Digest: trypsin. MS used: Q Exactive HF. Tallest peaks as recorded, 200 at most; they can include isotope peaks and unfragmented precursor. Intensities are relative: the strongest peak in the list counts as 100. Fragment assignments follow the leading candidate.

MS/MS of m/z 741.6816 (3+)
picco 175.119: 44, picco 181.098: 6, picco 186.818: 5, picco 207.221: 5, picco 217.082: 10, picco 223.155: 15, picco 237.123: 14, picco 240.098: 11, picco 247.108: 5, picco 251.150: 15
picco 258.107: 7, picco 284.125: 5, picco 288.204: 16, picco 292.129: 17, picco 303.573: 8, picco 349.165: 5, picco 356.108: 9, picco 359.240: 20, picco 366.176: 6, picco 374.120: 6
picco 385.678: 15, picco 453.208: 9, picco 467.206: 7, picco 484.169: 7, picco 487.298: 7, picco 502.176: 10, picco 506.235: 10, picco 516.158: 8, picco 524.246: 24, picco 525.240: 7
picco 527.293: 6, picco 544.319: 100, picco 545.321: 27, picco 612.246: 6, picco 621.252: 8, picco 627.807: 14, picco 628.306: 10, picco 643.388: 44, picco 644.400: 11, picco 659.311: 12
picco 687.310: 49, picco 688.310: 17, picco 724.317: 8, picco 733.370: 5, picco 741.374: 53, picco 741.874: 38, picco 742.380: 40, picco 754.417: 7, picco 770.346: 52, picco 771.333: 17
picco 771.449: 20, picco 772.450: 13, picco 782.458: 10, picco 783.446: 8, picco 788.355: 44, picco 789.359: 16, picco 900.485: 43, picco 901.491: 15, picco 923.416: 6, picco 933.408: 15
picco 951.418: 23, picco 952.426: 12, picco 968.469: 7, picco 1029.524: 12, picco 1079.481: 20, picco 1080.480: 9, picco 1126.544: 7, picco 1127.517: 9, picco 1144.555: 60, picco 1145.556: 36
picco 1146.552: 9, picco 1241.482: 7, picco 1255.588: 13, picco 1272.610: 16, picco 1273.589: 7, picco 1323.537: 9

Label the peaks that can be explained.
y5 = 544.319, y10 = 1144.555, b7-H2O = 770.346, b6 = 687.310, y6 = 643.388, b7 = 788.355, y1 = 175.119, y8 = 900.485, y10+i = 1145.556, y5+i = 545.321, b5 = 524.246, b8 = 951.418, y7 = 771.449, y3 = 359.240, b9 = 1079.481, b6+i = 688.310, int(YQ) = 292.129, b7+i = 789.359, y2 = 288.204, y11 = 1272.610, y8+i = 901.491, b8-H2O = 933.408, b7-H2O(2+) = 385.678, b2 = 251.150, a2 = 223.155, y11-H2O(2+) = 627.807, y11-NH3 = 1255.588, y7+i = 772.450, b8+i = 952.426, a6 = 659.311, y9 = 1029.524, int(EQ-H2O) = 240.098, y11-H2O(2+)+i = 628.306, b5-H2O = 506.235, int(QN[Deamidated]EE) = 502.176, b4 = 453.208, int(N[Deamidated]EE-H2O) = 356.108, y10-NH3 = 1127.517, b9+i = 1080.480, b11 = 1323.537, y10+2i = 1146.552, y4 = 487.298, y10-H2O = 1126.544, int(EQ) = 258.107, b8-H2O(2+) = 467.206, y7-NH3 = 754.417, b3 = 366.176, int(N[Deamidated]EE) = 374.120, y5-NH3 = 527.293

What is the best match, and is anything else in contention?
#1 HIDSAYTYQN[Deamidated]EEQVGQAIR (secure)